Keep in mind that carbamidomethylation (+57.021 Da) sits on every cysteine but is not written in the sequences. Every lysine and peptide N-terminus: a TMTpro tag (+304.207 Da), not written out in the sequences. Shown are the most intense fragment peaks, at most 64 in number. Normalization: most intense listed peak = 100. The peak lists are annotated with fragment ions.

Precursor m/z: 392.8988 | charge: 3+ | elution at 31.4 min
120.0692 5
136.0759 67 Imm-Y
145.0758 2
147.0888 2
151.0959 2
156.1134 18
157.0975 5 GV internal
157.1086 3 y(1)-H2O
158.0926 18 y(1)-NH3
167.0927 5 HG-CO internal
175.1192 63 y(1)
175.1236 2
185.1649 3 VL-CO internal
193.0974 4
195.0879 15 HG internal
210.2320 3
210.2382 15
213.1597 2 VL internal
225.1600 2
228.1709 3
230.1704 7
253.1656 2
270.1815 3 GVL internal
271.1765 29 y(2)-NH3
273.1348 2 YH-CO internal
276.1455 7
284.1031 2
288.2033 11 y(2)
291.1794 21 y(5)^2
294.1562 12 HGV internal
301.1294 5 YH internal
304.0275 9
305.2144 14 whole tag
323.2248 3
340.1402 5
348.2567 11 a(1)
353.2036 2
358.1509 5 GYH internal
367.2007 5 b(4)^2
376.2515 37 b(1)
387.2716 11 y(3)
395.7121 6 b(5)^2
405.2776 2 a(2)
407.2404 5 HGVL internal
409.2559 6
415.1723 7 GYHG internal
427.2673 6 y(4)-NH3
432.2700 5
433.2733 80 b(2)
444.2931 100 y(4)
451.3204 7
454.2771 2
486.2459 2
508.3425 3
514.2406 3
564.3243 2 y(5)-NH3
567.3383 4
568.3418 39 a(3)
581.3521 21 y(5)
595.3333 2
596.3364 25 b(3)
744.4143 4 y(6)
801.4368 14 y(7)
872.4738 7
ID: AGYHGVLR, 99%
Elemental formula: C47[13C]7H86N14[15N]2O13; Mass error: +0.8 ppm; Bonds covered: 7 of 7; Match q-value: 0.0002; Precursor neutral mass: 1175.675 Da

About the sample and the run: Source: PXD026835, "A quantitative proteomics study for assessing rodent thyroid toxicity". This sample is of Rattus norvegicus origin. Recorded for this sample: strain: Wistar (RjHan:WI), male; material: liver; fraction: 1. Proteins were subjected to digestion with trypsin. Spectra were acquired by HCD fragmentation; the instrument was Q Exactive HF.